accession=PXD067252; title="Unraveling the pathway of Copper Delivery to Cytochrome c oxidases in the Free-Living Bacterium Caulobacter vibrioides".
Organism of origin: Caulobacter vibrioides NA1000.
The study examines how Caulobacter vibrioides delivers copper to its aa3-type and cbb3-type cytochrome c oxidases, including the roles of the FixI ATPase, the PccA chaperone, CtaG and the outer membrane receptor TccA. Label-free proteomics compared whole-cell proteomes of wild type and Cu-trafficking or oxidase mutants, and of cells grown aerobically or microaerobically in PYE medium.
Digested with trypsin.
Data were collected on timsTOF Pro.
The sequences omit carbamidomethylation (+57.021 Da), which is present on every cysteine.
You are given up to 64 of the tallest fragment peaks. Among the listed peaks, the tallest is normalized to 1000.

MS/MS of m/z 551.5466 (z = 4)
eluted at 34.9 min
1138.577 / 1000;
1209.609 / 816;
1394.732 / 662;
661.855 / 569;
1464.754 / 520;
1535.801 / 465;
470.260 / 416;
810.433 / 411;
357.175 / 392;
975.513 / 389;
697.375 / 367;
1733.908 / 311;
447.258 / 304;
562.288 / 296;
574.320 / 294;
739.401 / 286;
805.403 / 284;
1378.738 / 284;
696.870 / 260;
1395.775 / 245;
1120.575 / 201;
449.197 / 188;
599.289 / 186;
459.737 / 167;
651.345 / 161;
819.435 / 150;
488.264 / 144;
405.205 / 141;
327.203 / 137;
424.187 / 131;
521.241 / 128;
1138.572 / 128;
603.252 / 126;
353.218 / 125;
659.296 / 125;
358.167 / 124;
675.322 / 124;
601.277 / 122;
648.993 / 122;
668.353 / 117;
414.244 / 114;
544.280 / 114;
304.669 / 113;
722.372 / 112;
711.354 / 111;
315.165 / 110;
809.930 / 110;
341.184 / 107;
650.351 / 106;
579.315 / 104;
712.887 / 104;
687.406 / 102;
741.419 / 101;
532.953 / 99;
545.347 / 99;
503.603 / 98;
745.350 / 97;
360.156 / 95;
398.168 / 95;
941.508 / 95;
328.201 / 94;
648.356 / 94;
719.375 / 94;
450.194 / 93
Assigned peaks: y11 = 1209.609, y12²⁺ = 661.855, y14 = 1464.754, y15 = 1535.801, b4 = 470.260, b8 = 810.433, internal INE = 357.175, y9 = 975.513, y13²⁺ = 697.375, y17 = 1733.908, y4 = 447.258, y5 = 562.288, b7 = 739.401, y7 = 805.403, y10-H2O = 1120.575, b6-NH3 = 651.345, y9²⁺ = 488.264, internal AAAL = 327.203, y10 = 1138.572, b6 = 668.353, y5-H2O = 544.280, b7-NH3 = 722.372, internal TAAA = 315.165, y16-H2O²⁺ = 809.930, internal PTAA = 341.184, b6-H2O = 650.351
Call: IINEPTAAALAYGLDKN(+0.98)DGKK (prob. 0.98)
Modifications: deamidation on N17
Elemental formula: C97H159N25O33
Calculated monoisotopic mass: 2202.1532 Da
Explained intensity: 53%
Bond coverage: 11 of 20
From protein: Chaperone protein DnaK (dnaK, P20442)
Organism: Caulobacter vibrioides
Measured neutral mass: 2202.157 Da
Stretches of unproven order: I1-E4, P5-T6, G13-L14, D15-K16, D18-K21